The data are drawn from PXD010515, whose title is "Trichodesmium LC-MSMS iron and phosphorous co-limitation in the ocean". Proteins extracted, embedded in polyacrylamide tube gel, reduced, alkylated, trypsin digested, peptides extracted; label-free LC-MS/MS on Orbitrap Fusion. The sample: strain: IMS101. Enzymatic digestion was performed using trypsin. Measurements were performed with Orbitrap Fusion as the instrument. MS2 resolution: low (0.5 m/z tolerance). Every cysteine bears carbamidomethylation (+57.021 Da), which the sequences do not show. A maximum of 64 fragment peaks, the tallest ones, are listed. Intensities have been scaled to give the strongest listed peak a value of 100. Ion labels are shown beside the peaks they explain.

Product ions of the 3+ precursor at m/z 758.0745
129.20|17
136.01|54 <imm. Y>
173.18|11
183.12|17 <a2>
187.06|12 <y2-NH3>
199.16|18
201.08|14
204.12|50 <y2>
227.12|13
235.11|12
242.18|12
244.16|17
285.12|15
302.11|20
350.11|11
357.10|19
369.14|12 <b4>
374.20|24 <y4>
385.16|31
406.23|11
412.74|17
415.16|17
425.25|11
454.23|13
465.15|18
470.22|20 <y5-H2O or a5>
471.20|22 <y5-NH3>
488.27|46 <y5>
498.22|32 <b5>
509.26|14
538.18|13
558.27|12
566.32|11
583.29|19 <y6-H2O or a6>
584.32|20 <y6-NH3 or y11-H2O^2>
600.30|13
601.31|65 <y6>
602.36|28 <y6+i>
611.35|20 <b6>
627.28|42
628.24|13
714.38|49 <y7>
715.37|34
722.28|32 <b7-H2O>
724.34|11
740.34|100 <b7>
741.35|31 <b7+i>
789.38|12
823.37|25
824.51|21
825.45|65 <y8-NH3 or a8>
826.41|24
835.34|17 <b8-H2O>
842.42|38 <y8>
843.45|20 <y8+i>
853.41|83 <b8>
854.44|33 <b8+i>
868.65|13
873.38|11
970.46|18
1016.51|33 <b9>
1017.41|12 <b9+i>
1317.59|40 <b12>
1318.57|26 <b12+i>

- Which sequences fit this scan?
  LPTGEIEIYADDIQLLNGLGK
Posterior probability: 0.99
Alternative assignments: n/a